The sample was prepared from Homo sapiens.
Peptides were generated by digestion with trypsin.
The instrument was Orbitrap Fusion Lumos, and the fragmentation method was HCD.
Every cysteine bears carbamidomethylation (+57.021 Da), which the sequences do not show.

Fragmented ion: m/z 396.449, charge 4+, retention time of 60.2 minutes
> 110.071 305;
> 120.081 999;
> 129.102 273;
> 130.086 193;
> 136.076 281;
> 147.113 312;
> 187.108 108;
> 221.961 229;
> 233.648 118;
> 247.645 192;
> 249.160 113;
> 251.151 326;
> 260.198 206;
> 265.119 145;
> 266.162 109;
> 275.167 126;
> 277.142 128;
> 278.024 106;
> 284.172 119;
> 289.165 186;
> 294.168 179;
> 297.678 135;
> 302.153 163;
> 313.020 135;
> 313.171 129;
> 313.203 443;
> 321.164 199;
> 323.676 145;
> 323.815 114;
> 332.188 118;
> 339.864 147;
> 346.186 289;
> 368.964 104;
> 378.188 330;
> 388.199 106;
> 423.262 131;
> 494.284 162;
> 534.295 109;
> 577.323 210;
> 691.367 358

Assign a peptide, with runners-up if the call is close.
HRVTM[Oxidation]NEFEYLK, probability 99%

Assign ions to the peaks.
  120.08 immonium F
  691.37 b(6)-CH4SO
  378.19 b(6)++
  147.11 y(1)
  110.07 immonium H
  136.08 immonium Y
  129.10 y(1)-H2O
  577.32 b(5)-CH4SO
  260.20 y(2)
  321.16 b(5)++
  130.09 y(1)-NH3
  247.65 b(4)++
  294.17 b(2)
  494.28 b(4)
  423.26 y(3)
  277.14 b(2)-NH3
  534.30 y(4)-H2O